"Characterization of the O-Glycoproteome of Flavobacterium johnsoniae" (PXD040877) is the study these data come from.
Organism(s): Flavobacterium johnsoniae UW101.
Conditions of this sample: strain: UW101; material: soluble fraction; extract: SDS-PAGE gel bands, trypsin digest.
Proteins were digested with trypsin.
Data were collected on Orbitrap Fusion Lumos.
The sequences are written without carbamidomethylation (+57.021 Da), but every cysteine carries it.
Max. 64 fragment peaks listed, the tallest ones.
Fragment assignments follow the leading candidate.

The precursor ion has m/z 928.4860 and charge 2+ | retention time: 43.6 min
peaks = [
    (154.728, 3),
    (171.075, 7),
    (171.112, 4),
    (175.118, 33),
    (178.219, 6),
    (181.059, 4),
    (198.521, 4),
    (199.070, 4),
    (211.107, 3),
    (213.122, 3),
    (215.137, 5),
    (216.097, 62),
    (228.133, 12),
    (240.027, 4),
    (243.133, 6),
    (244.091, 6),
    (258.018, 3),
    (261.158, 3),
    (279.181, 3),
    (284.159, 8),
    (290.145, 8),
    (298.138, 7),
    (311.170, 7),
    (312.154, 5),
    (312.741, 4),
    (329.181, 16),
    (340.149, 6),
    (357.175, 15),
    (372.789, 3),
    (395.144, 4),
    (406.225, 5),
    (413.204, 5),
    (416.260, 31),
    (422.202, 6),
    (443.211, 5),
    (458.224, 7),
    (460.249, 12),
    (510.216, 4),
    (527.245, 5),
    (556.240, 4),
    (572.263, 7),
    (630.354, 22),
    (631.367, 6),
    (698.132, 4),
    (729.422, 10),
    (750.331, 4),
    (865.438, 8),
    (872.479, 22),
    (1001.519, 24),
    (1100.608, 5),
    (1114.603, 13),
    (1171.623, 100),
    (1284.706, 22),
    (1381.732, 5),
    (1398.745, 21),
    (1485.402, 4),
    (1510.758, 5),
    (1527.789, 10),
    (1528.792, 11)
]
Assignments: 171.112 [internal IG], 175.118 [y1], 199.070 [b2-NH3], 215.137 [internal IE-CO], 216.097 [b2], 228.133 [internal NI], 243.133 [internal IE], 244.091 [internal EN], 290.145 [y2], 311.170 [b3-H2O], 312.154 [b3-NH3], 329.181 [b3], 357.175 [internal NIE], 443.211 [internal GLEE[+14.0157]], 458.224 [b4], 460.249 [y4], 572.263 [b5], 630.354 [y6], 729.422 [y7], 872.479 [y8], 1001.519 [y9], 1114.603 [y10], 1171.623 [y11], 1284.706 [y12], 1381.732 [y13-NH3], 1398.745 [y13], 1510.758 [y14-NH3], 1527.789 [y14], 1528.792 [y14 M+1]
Putative IDs:
1. TNIENIGLEE[+14.0157]VGIAVDR: fairly high, 90%
PTMs: methylation on E10
Monoisotopic mass: 1854.9687 Da
Share of listed intensity explained: 74%
Bond coverage: 13 of 16
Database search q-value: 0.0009
Taxon: Flavobacterium johnsoniae